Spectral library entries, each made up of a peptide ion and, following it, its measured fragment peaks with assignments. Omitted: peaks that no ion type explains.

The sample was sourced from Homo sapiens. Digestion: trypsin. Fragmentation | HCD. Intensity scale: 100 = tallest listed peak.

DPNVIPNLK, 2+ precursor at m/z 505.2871
471.292 ... 100 <y4>
584.378 ... 56 <y5>
797.487 ... 21 <y7>
327.129 ... 20 <b3>
212.102 ... 20 <internal-PN>
683.442 ... 19 <y6>
447.773 ... 16 <y8++>
185.093 ... 15 <a2>
426.198 ... 15 <b4>
325.187 ... 15 <internal-IPN>
213.087 ... 11 <b2>
398.204 ... 5 <a4>
260.196 ... 5 <y2>
129.103 ... 5 <y1-H2O>
424.254 ... 4 <internal-PNVI>
496.778 ... 4 <p-NH3++>
147.113 ... 4 <y1>
311.169 ... 3 <internal-PNV>
522.252 ... 3 <b5-NH3>
439.265 ... 3 <y8-NH3++>
130.087 ... 3 <y1-NH3>
195.076 ... 2 <b2-H2O>
184.108 ... 2 <internal-PN-CO>
ID confidence: 0.99

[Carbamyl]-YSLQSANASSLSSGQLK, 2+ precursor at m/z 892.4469
1249.637 ... 100 <y13>
1091.569 ... 82 <y11>
906.489 ... 75 <y9>
389.183 ... 59 <b3-H2O>
294.108 ... 56 <b2>
1162.607 ... 48 <y12>
977.526 ... 45 <y10>
619.342 ... 44 <y6>
878.402 ... 38 <b8>
407.192 ... 37 <b3>
276.098 ... 35 <b2-H2O>
1377.701 ... 35 <y14>
819.463 ... 30 <y8>
329.181 ... 24 <internal-SLQ>
1360.672 ... 22 <y14-NH3>
680.349 ... 21 <y14-H2O++>
242.149 ... 20 <internal-LQ>
179.081 ... 20 <a1>
532.309 ... 19 <y5>
207.077 ... 17 <b1>
260.196 ... 17 <y2>
201.123 ... 16 <internal-SL>
147.112 ... 16 <y1>
622.280 ... 16 <b5>
535.250 ... 15 <b4>
1232.626 ... 15 <y13-H2O iso1>
136.075 ... 13 <immonium Y>
445.275 ... 12 <y4>
216.098 ... 11 <internal-QS>
173.128 ... 10 <internal-SL-CO>
780.899 ... 10 <y16-NH3++>
1231.620 ... 10 <y13-H2O>
379.197 ... 9 <a3>
689.351 ... 9 <y14++>
1147.542 ... 9 <b11-H2O>
ID confidence: 0.99

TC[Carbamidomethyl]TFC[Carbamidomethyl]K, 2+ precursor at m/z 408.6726
74.061 ... 100 <a1>
84.081 ... 76 <immonium K-NH3>
307.143 ... 71 <y2>
129.102 ... 66 <y1-H2O>
147.113 ... 47 <y1>
555.260 ... 45 <y4>
130.086 ... 34 <y1-NH3>
133.043 ... 29 <immonium C(cam)>
262.085 ... 27 <b2>
120.081 ... 27 <immonium F>
454.210 ... 22 <y3>
234.091 ... 17 <a2>
358.147 ... 10 <y5++>
289.134 ... 9 <y2-H2O>
269.128 ... 6 <y4-H2O++>
715.288 ... 6 <y5>
349.144 ... 3 <y5-H2O++>
290.117 ... 3 <y2-NH3>
ID confidence: 0.99

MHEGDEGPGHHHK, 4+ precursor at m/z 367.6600
110.071 ... 100 <immonium H>
269.106 ... 87 <b2>
356.685 ... 83 <y6++>
385.195 ... 64 <y7++>
102.055 ... 53 <immonium E>
570.196 ... 49 <b5>
129.102 ... 48 <y1-H2O>
147.112 ... 35 <y1>
275.124 ... 34 <internal-HH>
130.086 ... 29 <y1-NH3>
284.171 ... 29 <y2>
440.711 ... 28 <y8-H2O++>
266.161 ... 26 <y2-H2O>
308.158 ... 26 <y5++>
238.125 ... 25 <y6+++>
398.148 ... 23 <b3>
439.156 ... 22 <internal-HEGD>
455.170 ... 20 <b4>
421.229 ... 19 <y3>
127.086 ... 19 <internal-GP-CO>
104.053 ... 18 <immonium M>
615.313 ... 16 <y5>
279.648 ... 15 <y4++>
155.081 ... 13 <internal-GP>
552.186 ... 12 <b5-H2O>
285.602 ... 11 <b5++>
429.199 ... 9 <internal-PGHH>
241.112 ... 9 <a2>
195.087 ... 8 <internal-GH>
292.139 ... 8 <internal-PGH>
267.108 ... 8 <internal-HE>
403.219 ... 7 <y3-H2O>
558.288 ... 7 <y4>
ID confidence: 0.99

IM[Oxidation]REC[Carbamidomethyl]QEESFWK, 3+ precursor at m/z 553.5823
773.327 ... 100 <y11++>
159.092 ... 93 <immonium W>
147.113 ... 64 <y1>
741.326 ... 61 <y11-CH4SO++>
333.192 ... 59 <y2>
129.102 ... 56 <y1-H2O>
120.081 ... 49 <immonium F>
130.086 ... 46 <y1-NH3>
764.817 ... 45 <y11-NH3++>
699.810 ... 43 <y10++>
696.331 ... 39 <y5>
102.055 ... 38 <immonium E>
567.293 ... 37 <y4>
825.372 ... 35 <y6>
678.320 ... 22 <y5-H2O>
133.043 ... 21 <immonium C(cam)>
764.320 ... 20 <y11-H2O++>
482.204 ... 13 <b7++>
468.212 ... 12 <y7-H2O++>
353.654 ... 12 <b5++>
706.302 ... 12 <b5>
101.072 ... 11 <immonium Q>
480.258 ... 11 <y3>
547.910 ... 11 <p-NH3+++>
807.357 ... 10 <y6-H2O>
690.802 ... 10 <y10-H2O++>
1326.531 ... 10 <b10>
532.246 ... 9 <p-CH4SO+++>
593.219 ... 9 <internal-M[Oxidation]REC[Carbamidomethyl]>
936.416 ... 8 <y7-NH3>
834.348 ... 8 <b6>
197.128 ... 7 <b2-CH4SO>
ID confidence: 0.99